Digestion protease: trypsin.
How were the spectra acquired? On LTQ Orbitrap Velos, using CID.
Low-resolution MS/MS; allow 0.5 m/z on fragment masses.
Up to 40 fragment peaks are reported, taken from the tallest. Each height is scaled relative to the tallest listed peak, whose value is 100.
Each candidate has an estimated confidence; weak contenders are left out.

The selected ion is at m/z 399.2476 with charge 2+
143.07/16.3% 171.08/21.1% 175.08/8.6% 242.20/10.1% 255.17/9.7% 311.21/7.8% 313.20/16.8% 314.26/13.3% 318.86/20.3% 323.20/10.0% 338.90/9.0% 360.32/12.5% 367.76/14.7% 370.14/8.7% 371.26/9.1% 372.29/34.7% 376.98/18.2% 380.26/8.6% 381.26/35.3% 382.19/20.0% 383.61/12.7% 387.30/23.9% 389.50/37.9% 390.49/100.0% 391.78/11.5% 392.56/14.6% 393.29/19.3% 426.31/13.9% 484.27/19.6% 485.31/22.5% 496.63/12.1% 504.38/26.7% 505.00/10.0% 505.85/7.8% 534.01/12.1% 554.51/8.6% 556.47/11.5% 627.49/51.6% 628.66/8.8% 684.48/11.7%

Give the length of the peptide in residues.
Its length is 9 residues.

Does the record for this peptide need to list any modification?
No, none.

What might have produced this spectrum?
GIAAIGPAK, probability 98%

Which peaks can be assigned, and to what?
372.29 (y4), 485.31 (y5), 556.47 (y6), 627.49 (y7), 171.08 (b2), 242.20 (b3), 313.20 (b4), 426.31 (b5), 143.07 (a2), 390.49 (prec-H2O++), 628.66 (y7 iso1)

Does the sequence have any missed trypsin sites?
No.

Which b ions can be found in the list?
b2, b3, b4 and b5.

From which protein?
Microtubule-associated protein 1B (MAP1B, P46821), residues 813 to 821.